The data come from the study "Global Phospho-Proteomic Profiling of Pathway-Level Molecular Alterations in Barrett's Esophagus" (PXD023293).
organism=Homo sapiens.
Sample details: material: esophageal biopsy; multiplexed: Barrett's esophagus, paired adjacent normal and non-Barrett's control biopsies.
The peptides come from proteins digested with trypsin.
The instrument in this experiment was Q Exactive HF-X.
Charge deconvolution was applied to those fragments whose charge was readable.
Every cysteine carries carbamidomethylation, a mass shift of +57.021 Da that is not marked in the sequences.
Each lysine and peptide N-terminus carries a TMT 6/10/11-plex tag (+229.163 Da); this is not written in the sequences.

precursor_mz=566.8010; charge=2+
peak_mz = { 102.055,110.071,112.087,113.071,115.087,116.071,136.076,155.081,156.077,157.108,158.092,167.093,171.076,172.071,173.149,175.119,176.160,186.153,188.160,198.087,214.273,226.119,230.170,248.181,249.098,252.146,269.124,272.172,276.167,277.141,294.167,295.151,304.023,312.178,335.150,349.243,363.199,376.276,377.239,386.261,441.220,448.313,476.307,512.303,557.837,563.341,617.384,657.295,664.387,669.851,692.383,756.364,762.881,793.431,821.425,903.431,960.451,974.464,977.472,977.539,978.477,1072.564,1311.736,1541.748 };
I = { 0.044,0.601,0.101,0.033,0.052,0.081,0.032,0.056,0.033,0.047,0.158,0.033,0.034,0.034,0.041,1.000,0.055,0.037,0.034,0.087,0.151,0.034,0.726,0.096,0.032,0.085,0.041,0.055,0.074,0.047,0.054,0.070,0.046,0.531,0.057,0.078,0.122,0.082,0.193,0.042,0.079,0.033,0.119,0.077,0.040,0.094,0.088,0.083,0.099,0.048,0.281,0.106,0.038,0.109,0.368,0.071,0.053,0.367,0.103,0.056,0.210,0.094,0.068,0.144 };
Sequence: FVSEEHR
Conf.: 0.98
Modified residues: only the fixed ones; Molecular formula: C47[13C]4H78N13[15N]O15; Precursor error: -0.1 ppm; Intensity explained: 62%; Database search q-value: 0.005; Protein's organism: Homo sapiens
Ion assignments: {"y1 +R": 175.119, "y2 +H": 312.178, "y3 +E": 441.220, "y5 +SE": 657.295, "y6 +V": 756.364, "b1 +F": 377.239, "b2 +V": 476.307, "b3 +S": 563.341, "b4 +E": 692.383, "b5 +E": 821.425, "y1-18": 157.108, "y1-17": 158.092, "y2-18": 294.167, "y2-17": 295.151, "a1": 349.243, "a2": 448.313, "a4": 664.387, "a5": 793.431, "imm E": 102.055, "imm H": 110.071, "imm R-17": 112.087, "whole tag": 230.170}